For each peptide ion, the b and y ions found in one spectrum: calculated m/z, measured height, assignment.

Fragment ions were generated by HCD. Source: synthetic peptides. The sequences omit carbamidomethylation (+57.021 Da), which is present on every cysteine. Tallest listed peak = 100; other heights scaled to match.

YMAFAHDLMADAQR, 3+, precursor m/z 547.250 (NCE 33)
175.119 58 y1+
245.124 8 y4++
295.111 29 b2+
374.215 52 y3+
418.673 6 b7++
489.242 28 y4+
528.748 84 y9++
560.279 65 y5+
564.267 33 y10++
637.801 22 y11++
673.320 100 y12++
691.319 62 y6+
738.840 35 y13++
804.403 50 y7+
919.430 74 y8+
949.424 13 b8+
1056.489 21 y9+
1127.526 12 y10+

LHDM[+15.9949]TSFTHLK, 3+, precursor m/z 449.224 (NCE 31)
147.113 100 y1+
251.150 96 b2+
260.197 50 y2+
366.177 33 b3+
397.256 30 y3+
498.303 76 y4+
513.213 21 b4+
614.260 18 b5+
645.372 82 y5+
732.404 49 y6+
833.452 20 y7+

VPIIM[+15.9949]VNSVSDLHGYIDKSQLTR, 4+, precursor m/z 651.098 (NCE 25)
175.119 11 y1+
197.128 33 b2+
310.213 15 b3+
366.722 13 y6++
389.251 9 y3+
423.297 12 b4+
439.902 16 y11+++
477.597 43 y12+++
544.950 14 y14+++
562.309 10 y9++
570.332 13 b5+
577.972 12 y15+++
590.820 36 y10++
604.341 17 y5+
606.983 8 y16+++
644.997 50 y17+++
659.349 34 y11++
669.400 10 b6+
678.020 14 y18+++
711.376 15 b13++
727.032 38 y19+++
738.381 13 b20+++
764.727 56 y20+++
773.405 22 y13++
783.443 9 b7+
802.421 43 y21+++
816.921 100 y14++
821.419 11 b15++
834.772 20 y22+++
866.455 20 y15++
877.961 16 b16++
909.971 19 y16++
935.474 11 b17++
966.992 12 y17++
999.522 11 b18++
1016.527 11 y18++
1090.044 17 y19++
1171.603 11 b11+

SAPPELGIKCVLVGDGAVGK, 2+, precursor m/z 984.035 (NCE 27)
147.113 1 y1+
204.134 4 y2+
303.203 3 y3+
431.261 9 y5+
546.288 3 y6+
595.309 3 b6+
603.310 9 y7+
797.419 2 b16++
905.001 100 y18++
1074.561 5 y11+
1152.608 3 b11+
1202.656 6 y12+
1265.692 2 b12+
1364.761 3 b13+
1372.762 6 y14+
1485.846 3 y15+
1536.809 4 b15+
1711.941 3 y17+

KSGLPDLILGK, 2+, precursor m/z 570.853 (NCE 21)
147.113 7 y1+
204.134 20 y2+
216.134 10 b2+
317.218 17 y3+
386.240 28 b4+
430.302 2 y4+
543.386 16 y5+
598.320 19 b6+
711.404 2 b7+
755.466 57 y7+
824.488 16 b8+
925.572 20 y9+
937.572 19 b9+
994.593 11 b10+
1012.604 100 y10+

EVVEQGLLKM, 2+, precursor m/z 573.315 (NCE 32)
150.058 48 y1+
229.118 100 b2+
278.153 90 y2+
328.187 7 b3+
345.204 4 y6++
391.237 36 y3+
459.260 4 y8++
561.343 53 y5+
642.309 7 b6+
689.401 35 y6+
755.393 4 b7+
818.444 85 y7+
917.512 92 y8+

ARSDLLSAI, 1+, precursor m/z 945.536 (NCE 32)
228.146 13 b2+
315.178 8 b3+
430.204 100 b4+
543.289 20 b5+
656.373 14 b6+
743.405 10 b7+
814.442 22 b8+

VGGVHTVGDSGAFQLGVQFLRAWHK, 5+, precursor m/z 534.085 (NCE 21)
147.113 2 y1+
157.097 1 b2+
414.568 2 y10+++
452.263 7 y11+++
483.736 18 b11++
494.949 4 y12+++
519.254 45 b12++
543.304 5 y8++
543.972 9 y13+++
551.294 2 b6+
592.788 7 b13++
592.838 7 y9++
621.349 100 y10++
656.818 22 b14++
677.891 76 y11++
741.920 23 y12++
815.454 2 y13++
822.410 2 b9+
966.464 5 b11+
1037.501 11 b12+

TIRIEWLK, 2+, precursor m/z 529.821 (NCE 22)
147.113 68 y1+
215.139 2 b2+
260.197 18 y2+
371.240 4 b3+
400.227 10 b6++
446.276 31 y3+
456.769 8 b7++
613.367 40 b5+
799.446 43 b6+
912.530 100 b7+

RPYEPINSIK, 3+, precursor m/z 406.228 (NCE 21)
147.113 4 y1+
254.161 39 b2+
273.637 8 b4++
322.164 11 b5++
336.208 90 y6++
347.229 6 y3+
417.224 74 b3+
461.272 65 y4+
535.785 3 b9++
546.267 85 b4+
574.356 16 y5+
643.320 22 b5+
671.409 100 y6+

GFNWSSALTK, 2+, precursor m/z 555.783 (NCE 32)
147.113 9 y1+
205.097 34 b2+
248.160 25 y2+
319.140 18 b3+
361.245 11 y3+
396.716 3 y7++
432.282 9 y4+
453.738 2 y8++
505.219 2 b4+
519.314 27 y5+
527.272 1 y9++
606.346 100 y6+
792.425 55 y7+
906.468 54 y8+
964.452 1 b9+